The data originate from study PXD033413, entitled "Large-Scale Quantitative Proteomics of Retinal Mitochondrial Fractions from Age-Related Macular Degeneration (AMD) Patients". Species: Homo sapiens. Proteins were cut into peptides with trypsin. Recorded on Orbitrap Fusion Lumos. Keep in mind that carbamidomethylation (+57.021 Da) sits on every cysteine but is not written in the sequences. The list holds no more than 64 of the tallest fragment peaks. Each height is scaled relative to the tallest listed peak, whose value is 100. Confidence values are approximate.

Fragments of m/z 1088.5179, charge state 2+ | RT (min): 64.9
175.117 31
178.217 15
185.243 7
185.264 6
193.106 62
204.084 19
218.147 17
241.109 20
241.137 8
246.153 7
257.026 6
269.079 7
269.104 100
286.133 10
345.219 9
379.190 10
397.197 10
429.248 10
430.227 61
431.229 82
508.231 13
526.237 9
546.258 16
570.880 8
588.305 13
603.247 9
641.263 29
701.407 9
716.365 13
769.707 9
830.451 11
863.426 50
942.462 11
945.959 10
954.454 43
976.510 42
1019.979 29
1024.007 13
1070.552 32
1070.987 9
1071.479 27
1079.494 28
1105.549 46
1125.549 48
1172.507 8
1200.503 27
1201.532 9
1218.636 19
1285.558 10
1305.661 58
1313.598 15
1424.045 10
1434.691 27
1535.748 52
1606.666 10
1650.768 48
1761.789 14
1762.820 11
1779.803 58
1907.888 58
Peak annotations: y(1) 175.117, y(2) 246.153, y(3) 345.219, y(5) 588.305, y(6) 716.365, y(7) 863.426, y(8) 976.510, y(9) 1105.549, y(10) 1218.636, y(11) 1305.661, y(12) 1434.691, y(13) 1535.748, y(14) 1650.768, y(15) 1779.803, y(16) 1907.888, y(16)²⁺ 954.454, y(17)²⁺ 1019.979, b(2) 269.104, b(3) 397.197, b(4) 526.237, b(5) 641.263, b(9) 1071.479, b(10) 1200.503, b(11) 1313.598, y(15)-H2O 1761.789, y(16)-NH3²⁺ 945.959, b(3)-H2O 379.190, b(4)-H2O 508.231, a(2) 241.109, a(10) 1172.507, precursor-H2O²⁺ 1079.494
Likeliest peptide: HMKEDTESLEIFQNEVAR (confidence 0.99)
Monoisotopic mass: 2175.0266 Da
Precursor mass error: -2.5 ppm
Intensity explained: 63%
Bonds covered: 16 of 17
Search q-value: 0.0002
Observed mass: 2175.021 Da
Peptide ends: one end was not made by the enzyme
Order not shown by the fragments: N14-E15